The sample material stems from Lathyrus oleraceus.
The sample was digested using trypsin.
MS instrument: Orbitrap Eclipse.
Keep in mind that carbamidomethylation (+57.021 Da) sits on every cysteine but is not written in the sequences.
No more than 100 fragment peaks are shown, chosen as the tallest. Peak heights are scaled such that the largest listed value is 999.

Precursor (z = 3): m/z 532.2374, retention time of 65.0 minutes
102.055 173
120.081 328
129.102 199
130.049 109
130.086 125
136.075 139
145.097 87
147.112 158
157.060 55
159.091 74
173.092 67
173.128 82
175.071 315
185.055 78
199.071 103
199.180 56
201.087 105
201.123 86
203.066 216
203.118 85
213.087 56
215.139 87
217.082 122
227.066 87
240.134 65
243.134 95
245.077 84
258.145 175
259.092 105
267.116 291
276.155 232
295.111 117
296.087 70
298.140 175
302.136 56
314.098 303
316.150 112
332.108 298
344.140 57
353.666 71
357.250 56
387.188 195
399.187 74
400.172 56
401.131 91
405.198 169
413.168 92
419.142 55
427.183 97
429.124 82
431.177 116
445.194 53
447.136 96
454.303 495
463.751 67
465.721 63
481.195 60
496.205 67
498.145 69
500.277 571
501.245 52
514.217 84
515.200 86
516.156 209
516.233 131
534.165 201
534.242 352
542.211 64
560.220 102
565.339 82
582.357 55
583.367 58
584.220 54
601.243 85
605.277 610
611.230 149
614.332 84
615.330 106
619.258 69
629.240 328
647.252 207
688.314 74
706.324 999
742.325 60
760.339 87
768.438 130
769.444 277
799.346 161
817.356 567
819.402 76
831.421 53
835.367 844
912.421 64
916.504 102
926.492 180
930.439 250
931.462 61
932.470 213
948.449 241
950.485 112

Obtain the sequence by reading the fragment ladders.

A neutral mass of 1593.690 Da follows from the precursor at m/z 532.2374 with charge 3+.

y ladder from the C-terminus, baseline water + proton = 19.018:
y1 147.112: +128.094 = K
y2 276.155: +129.043 = E
y3 405.198: +129.043 = E
y4 534.242: +129.044 = E
y5 605.277: +71.035 = A
y6 706.324: +101.047 = T
y7 835.367: +129.043 = E
y8 948.449: +113.082 = L/I
Last y ion to MH+: 646.25 = an open gap

b ions, from the N-terminus, starting at a proton (1.007):
b2 203.066: +202.059 = perhaps A + M, or D + S (order unknown)
b3 332.108: +129.042 = E
b4 447.136: +115.028 = D
b5 534.165: +87.029 = S
b6 647.252: +113.087 = L/I
b7 760.339: +113.087 = L/I

Together the steps give [gap 202.059]EDSLLETAEEEK, with each open stretch written as its mass. L stands for leucine or isoleucine, which have the same mass.

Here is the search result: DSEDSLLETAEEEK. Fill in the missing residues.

DS accounts for the 202.059 gap (calc. 202.059).
Calculated mass 1593.689 Da; observed 1593.690 Da.

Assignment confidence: 0.99
Fragment assignments:
706.32  y6
835.37  y7
605.28  y5
817.36  y7-H2O
534.24  y4
629.24  b6-H2O
175.07  a2
314.10  b3-H2O
332.11  b3
930.44  y8-H2O
948.45  y8
276.16  y2
203.07  b2
516.16  b5-H2O
647.25  b6
534.17  b5
129.10  y1-H2O
387.19  y3-H2O
258.15  y2-H2O
298.14  int. DSL-H2O
102.06  imm. E
405.20  y3
147.11  y1
516.23  y4-H2O
130.09  y1-NH3
217.08  int. SE
431.18  int. ETAE
316.15  int. DSL
259.09  int. EE
201.09  int. AE
199.07  int. SE-H2O
447.14  b4
243.13  int. LE
227.07  int. ED-H2O
760.34  b7
145.10  int. TA-CO
215.14  int. LE-CO
201.12  int. SL
245.08  int. ED
429.12  b4-H2O
173.13  int. SL-CO
185.06  b2-H2O
688.31  y6-H2O
353.67  y6^2
619.26  a6
173.09  int. TA
465.72  y8-H2O^2
742.33  b7-H2O
302.14  int. ETA
419.14  a4
445.19  int. EDSL